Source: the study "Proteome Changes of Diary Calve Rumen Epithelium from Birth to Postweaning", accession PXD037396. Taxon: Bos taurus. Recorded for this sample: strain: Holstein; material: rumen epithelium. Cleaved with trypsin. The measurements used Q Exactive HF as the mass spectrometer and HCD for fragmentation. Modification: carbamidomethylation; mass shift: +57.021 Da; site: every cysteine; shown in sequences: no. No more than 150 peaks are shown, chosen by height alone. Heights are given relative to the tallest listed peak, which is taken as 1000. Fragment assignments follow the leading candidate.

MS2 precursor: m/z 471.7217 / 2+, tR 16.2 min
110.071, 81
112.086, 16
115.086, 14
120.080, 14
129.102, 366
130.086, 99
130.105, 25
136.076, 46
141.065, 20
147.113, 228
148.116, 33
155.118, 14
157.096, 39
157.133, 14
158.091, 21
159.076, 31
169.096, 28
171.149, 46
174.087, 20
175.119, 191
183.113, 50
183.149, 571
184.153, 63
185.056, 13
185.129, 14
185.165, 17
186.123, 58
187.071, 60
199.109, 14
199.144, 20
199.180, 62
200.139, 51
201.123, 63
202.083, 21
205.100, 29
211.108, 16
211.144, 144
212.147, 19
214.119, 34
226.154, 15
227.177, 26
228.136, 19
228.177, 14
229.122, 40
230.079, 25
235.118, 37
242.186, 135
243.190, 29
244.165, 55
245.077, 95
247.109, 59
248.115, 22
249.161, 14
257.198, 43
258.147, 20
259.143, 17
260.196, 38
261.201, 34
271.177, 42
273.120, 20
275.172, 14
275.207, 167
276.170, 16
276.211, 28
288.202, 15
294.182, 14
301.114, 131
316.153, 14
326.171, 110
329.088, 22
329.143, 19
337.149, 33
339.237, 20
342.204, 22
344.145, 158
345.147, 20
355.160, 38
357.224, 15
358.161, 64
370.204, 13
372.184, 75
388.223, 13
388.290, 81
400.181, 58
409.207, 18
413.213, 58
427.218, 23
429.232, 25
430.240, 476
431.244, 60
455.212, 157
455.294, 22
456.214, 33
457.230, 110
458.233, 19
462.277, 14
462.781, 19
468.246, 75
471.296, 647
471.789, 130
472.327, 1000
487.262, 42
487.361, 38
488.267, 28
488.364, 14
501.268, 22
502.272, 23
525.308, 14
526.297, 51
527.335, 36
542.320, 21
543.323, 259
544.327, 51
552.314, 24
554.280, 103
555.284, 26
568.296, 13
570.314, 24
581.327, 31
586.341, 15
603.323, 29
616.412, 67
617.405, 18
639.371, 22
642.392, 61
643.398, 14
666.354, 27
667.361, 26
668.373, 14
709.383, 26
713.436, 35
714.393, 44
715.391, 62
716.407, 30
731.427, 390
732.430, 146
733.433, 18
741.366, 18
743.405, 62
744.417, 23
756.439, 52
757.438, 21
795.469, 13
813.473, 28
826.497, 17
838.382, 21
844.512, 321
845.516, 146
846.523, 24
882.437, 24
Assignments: y1 at 147.113, y2 at 294.182, y4 at 468.246, y5 at 581.327, y6 at 741.366, b2 at 202.083, y1-H2O at 129.102, y1-NH3 at 130.086, y2-H2O at 276.170, b2-NH3 at 185.056, a2 at 174.087, imm F at 120.080, y1-H2O isotope at 130.105, y1 isotope at 148.116
Best match: NSCISSFK (90%)
PTMs: only the fixed ones | Molecular formula: C39H63N11O14S | Error: +1.3 ppm | Intensity explained: 10% | Bonds covered: 5 of 7 | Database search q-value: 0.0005 | Protein's organism: Bos taurus | Order taken from the database: N1-S2
Probable co-eluting peptide: ADNVIPGTR/2 at m/z 471.75, with y1 at 175.119, b2 at 187.071, b3 at 301.114, b4 at 400.181, y4 at 430.240, y5 at 543.323, y6 at 642.392, y7 at 756.439